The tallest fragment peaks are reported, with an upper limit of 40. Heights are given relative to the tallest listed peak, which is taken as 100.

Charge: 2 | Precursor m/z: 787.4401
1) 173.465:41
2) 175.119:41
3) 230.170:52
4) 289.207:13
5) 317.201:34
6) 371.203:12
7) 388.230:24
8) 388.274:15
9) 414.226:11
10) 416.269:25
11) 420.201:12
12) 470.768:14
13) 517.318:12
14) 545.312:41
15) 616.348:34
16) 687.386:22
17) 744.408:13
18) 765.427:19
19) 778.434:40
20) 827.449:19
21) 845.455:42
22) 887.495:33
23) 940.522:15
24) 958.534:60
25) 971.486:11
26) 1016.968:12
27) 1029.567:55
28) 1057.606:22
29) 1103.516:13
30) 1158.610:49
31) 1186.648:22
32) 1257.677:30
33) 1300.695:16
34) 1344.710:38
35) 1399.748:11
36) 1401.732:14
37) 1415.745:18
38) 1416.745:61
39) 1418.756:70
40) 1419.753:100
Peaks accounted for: [(175.12, "y1+ +R"), (388.23, "y3+ +NV"), (887.50, "y8+"), (1029.57, "y10+ +AA"), (1158.61, "y11+ +E"), (1257.68, "y12+ +V"), (317.20, "b1+ +[TMT6plex]-S"), (416.27, "b2+ +V"), (545.31, "b3+ +E"), (616.35, "b4+ +A"), (687.39, "b5+ +A"), (744.41, "b6+ +G"), (845.46, "b7+ +T"), (958.53, "b8+ +I"), (1057.61, "b9+ +V"), (1186.65, "b10+ +E"), (1300.70, "b11+ +N"), (1399.75, "b12+ +V"), (371.20, "y3-NH3+"), (470.77, "y9-H2O++"), (827.45, "b7-H2O+"), (940.52, "b8-H2O+"), (289.21, "a1+"), (388.27, "a2+"), (517.32, "a3+"), (778.43, "precursor-H2O++"), (230.17, "cleaved tag")]
Leading candidate: [TMT6plex]-SVEAAGTIVENVR [confident]
Calculated monoisotopic mass: 1572.8674 Da; Error: -1.1 ppm; Intensity explained: 65%; Bonds covered: 12 of 12; Protein: Nitronate monooxygenase domain-containing protein (CTHT_0074680, G0SI66); Location: 332-344; Organism: Chaetomium thermophilum; Observed mass: 1572.866 Da; Order not fixed by the main ion series: none

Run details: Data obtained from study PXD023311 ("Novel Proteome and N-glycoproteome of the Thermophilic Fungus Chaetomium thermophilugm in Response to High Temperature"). The sample analysed here came from Thermochaetoides thermophila. Sample details: strain: CGMCC 3.17990; material: mycelium; medium: CCM medium; time: 3 days growth; temperature: 30, 50 and 55 °C mixed in one TMT set; fraction: 15. Cleaved with trypsin. Which instrument and fragmentation? Q Exactive Plus and HCD.